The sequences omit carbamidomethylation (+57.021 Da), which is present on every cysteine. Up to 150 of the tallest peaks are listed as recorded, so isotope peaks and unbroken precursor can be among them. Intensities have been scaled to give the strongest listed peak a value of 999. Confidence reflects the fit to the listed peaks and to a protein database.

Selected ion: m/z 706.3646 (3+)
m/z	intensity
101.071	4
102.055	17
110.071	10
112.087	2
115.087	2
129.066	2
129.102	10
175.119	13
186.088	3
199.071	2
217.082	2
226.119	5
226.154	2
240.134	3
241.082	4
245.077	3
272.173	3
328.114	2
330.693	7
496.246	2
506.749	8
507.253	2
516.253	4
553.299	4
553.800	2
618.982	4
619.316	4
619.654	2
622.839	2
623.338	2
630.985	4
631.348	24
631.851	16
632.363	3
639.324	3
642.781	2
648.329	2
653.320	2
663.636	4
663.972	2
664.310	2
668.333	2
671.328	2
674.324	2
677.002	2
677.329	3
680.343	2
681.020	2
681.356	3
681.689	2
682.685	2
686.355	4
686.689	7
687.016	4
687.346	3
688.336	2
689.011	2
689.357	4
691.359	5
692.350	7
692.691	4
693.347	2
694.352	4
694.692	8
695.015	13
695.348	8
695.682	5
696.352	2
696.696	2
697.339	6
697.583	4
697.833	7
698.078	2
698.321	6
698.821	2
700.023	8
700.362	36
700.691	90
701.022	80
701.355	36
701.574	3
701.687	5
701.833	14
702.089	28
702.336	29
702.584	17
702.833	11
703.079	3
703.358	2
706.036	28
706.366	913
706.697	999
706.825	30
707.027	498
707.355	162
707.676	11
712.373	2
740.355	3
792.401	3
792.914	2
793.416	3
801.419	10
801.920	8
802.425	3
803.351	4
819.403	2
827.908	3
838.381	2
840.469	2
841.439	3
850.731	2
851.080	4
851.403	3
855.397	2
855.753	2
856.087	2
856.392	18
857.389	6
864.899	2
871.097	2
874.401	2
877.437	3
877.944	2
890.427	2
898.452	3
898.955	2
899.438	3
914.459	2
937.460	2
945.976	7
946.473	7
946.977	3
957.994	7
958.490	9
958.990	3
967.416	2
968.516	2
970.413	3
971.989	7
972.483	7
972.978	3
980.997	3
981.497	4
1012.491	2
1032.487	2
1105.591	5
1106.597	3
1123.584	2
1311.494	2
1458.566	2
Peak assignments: {"175.119": "y1 +R", "712.373": "y5", "840.469": "y6 +K", "1105.591": "y8 +HQ", "553.299": "y8++", "631.348": "y9++ +R", "801.419": "y12++ +PQD", "186.088": "b2 +GQ", "516.253": "b5 +SSR", "856.392": "b8 +PQD", "1012.491": "b9 +R", "506.749": "b9++", "703.358": "b12++ +HQK", "841.439": "b14++ +IY", "898.452": "b15++ +N", "971.989": "b16++ +F", "622.839": "y9-NH3++", "680.343": "y10-NH3++", "792.914": "y12-NH3++", "957.994": "y15-NH3++", "838.381": "b8-H2O", "694.352": "b12-H2O++", "700.362": "parent-H2O+++", "700.691": "parent-NH3+++", "706.366": "parent+++", "226.119": "internal PQ", "101.071": "Imm-Q", "110.071": "Imm-H", "112.087": "Imm-R-NH3", "507.253": "b9++ iso1", "553.800": "y8++ iso1", "623.338": "y9-NH3++ iso1", "631.851": "y9++ iso1", "701.022": "parent-NH3+++ iso1", "701.355": "parent-NH3+++ iso2", "701.687": "parent-NH3+++ iso3", "706.697": "parent+++ iso1", "707.027": "parent+++ iso2", "707.355": "parent+++ iso3", "793.416": "y12-NH3++ iso1", "801.920": "y12++ iso1", "802.425": "y12++ iso2", "857.389": "b8 iso1", "898.955": "b15++ iso1", "958.490": "y15-NH3++ iso1", "958.990": "y15-NH3++ iso2", "972.483": "b16++ iso1", "972.978": "b16++ iso2", "1106.597": "y8 iso1"}
Putative peptide: GQSSRPQDRHQKIYNFR - confident, 99%
PTMs: none
Calculated monoisotopic mass: 2116.0675 Da
Error: +2.1 ppm
Backbone bonds with an ion: 9 of 16
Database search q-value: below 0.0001
Measured neutral mass: 2116.072 Da
Order not shown by the fragments: G1-Q2, S3-R5, P6-D8, H10-Q11, I13-Y14

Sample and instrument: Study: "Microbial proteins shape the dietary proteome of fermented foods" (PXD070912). Sample conditions: material: tempeh; extract: SDS lysate, S-Trap tryptic peptides. enzyme=trypsin. Spectra were recorded on Orbitrap Exploris 480 using HCD fragmentation.